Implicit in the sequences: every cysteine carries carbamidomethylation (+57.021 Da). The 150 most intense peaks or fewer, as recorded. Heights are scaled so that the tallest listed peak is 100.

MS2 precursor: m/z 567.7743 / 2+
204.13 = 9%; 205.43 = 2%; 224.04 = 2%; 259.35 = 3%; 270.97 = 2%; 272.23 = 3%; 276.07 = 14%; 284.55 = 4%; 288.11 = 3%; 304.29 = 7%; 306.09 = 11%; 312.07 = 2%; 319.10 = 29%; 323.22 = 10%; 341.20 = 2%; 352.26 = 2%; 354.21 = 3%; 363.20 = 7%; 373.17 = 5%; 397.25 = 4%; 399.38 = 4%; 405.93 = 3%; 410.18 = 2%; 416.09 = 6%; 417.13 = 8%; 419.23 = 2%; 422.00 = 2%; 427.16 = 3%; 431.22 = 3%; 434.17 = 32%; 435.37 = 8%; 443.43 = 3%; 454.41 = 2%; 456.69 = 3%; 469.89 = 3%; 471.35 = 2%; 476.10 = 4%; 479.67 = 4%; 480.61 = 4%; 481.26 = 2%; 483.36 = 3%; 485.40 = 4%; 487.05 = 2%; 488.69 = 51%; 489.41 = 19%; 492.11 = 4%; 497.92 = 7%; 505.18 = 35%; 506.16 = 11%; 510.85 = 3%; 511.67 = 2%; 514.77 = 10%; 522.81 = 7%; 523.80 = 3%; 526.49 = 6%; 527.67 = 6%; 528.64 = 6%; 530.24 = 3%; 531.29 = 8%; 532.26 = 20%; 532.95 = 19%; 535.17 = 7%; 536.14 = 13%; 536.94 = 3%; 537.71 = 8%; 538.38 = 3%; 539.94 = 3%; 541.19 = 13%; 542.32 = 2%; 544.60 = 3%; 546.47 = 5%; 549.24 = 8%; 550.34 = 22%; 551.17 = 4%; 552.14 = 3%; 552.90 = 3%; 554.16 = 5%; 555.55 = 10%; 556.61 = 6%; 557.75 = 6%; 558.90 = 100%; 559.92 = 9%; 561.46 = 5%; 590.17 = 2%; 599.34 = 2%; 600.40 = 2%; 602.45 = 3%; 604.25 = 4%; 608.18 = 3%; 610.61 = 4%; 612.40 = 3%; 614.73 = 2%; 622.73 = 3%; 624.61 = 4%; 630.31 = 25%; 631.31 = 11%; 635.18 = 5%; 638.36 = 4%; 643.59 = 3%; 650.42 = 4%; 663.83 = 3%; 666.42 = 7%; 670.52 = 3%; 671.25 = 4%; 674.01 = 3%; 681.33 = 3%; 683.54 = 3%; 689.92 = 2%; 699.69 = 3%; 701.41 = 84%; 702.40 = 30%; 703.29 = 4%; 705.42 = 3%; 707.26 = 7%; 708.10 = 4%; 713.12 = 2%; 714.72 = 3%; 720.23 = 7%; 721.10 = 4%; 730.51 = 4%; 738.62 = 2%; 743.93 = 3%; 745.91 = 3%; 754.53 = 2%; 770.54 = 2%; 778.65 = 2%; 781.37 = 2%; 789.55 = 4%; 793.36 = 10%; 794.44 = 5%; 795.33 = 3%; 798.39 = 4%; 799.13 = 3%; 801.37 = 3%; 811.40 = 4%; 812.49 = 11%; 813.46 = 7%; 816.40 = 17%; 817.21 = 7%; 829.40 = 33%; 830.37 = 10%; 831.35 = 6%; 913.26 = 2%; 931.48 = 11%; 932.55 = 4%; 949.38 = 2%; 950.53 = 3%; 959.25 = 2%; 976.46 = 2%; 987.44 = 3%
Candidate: ASM[Oxidation]QPVWDGK [confident]
PTMs: oxidation on M3
Chemical formula: C49H75N13O16S
Calculated monoisotopic mass: 1133.5175 Da
Precursor error: +14.5 ppm
Matched intensity: 49%
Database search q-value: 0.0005
Matched peaks: 204.13 is y2, 319.10 is y3, 505.18 is y4, 701.41 is y6, 829.40 is y7, 976.46 is y8, 488.69 is y8^2, 532.26 is y9^2, 306.09 is b3, 434.17 is b4, 531.29 is b5, 630.31 is b6, 816.40 is b7, 931.48 is b8, 811.40 is y7-H2O, 288.11 is b3-H2O, 417.13 is b4-NH3, 798.39 is b7-H2O, 558.90 is precursor-H2O^2, 506.16 is y4 isotope, 631.31 is b6 isotope, 702.40 is y6 isotope, 817.21 is b7 isotope, 830.37 is y7 isotope, 932.55 is b8 isotope

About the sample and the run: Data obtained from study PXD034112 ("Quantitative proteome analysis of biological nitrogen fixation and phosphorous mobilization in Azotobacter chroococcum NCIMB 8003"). Recorded for this sample: organism: Azotobacter chroococcum; strain: NCIMB 8003; material: cells. Proteolysis was carried out with trypsin. Which instrument and fragmentation? Orbitrap Fusion and CID. Fragment m/z values are accurate only to about 0.5.